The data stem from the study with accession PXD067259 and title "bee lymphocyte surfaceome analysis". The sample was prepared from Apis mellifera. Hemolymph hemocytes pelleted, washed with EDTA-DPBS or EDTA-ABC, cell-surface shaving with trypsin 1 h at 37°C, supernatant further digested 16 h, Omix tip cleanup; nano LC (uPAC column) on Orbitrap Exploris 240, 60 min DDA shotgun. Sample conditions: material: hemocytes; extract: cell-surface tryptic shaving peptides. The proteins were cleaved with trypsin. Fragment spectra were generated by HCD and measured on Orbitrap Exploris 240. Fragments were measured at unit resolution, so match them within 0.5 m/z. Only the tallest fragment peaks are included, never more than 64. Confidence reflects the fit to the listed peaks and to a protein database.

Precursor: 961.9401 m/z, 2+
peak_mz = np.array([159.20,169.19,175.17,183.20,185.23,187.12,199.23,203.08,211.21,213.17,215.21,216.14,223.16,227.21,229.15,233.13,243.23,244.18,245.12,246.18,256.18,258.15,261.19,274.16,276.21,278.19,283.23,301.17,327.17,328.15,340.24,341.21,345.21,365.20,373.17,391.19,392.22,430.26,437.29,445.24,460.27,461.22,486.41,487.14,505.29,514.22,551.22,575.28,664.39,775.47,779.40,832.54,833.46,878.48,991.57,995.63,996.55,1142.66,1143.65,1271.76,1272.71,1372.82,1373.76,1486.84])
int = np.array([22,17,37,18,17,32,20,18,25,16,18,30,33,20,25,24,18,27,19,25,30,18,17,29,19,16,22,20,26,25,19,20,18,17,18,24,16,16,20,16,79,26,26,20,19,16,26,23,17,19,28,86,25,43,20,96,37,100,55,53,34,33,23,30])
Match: ADSYNTEFYGSIDTLAR
Posterior probability: 0.99
Mods: none
Chemical formula: C84H123N21O31
Precursor error: -1.9 ppm
Bond coverage: 12 of 16
Protein match: Hexamerin 70a (Hex70a, A0A8U0WQF3)
Observed mass: 1921.866 Da
Stretches of unproven order: A1-D2, S11-I12, T14-A16
Identified fragments:
159.20: a2
169.19: b2-H2O
175.17: y1
187.12: b2
229.15: y2-NH3
246.18: y2 or a3
256.18: b3-H2O
274.16: b3
341.21: y3-H2O
437.29: b4
460.27: y4
461.22: y4 isotope
551.22: b5
575.28: y5
775.47: y7
832.54: y8
833.46: y8 isotope
995.63: y9
996.55: y9 isotope
1142.66: y10
1143.65: y10 isotope
1271.76: y11
1272.71: y11 isotope
1372.82: y12
1373.76: y12 isotope
1486.84: y13